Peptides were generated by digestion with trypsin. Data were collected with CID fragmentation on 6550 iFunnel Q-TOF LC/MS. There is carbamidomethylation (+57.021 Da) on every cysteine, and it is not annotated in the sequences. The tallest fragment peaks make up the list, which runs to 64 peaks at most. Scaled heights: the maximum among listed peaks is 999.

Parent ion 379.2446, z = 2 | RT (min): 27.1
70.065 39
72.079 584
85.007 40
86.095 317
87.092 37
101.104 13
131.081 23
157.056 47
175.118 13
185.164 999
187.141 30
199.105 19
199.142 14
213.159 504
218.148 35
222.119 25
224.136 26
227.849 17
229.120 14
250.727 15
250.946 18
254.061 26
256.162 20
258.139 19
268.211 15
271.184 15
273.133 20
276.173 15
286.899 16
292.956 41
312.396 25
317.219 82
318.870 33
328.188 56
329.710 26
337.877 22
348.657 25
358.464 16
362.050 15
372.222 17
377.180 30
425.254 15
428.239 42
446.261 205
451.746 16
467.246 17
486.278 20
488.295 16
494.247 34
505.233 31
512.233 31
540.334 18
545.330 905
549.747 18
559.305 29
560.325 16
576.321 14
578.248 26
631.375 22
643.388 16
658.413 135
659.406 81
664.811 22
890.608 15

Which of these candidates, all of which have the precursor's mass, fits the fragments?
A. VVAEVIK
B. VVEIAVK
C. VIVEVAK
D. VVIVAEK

C, VIVEVAK. Tally of matched b and y ions: 3 for A, 5 for B, 8 for C and 4 for D.

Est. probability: 0.90
What each peak is: imm. V 72.079, imm. L/I 86.095, a2 185.164, b2 213.159, y2 218.148, int(VE) 229.120, y3 317.219, int(VEV) 328.188, y6^2 329.710, y4 446.261, b5 540.334, y5 545.330, y6 658.413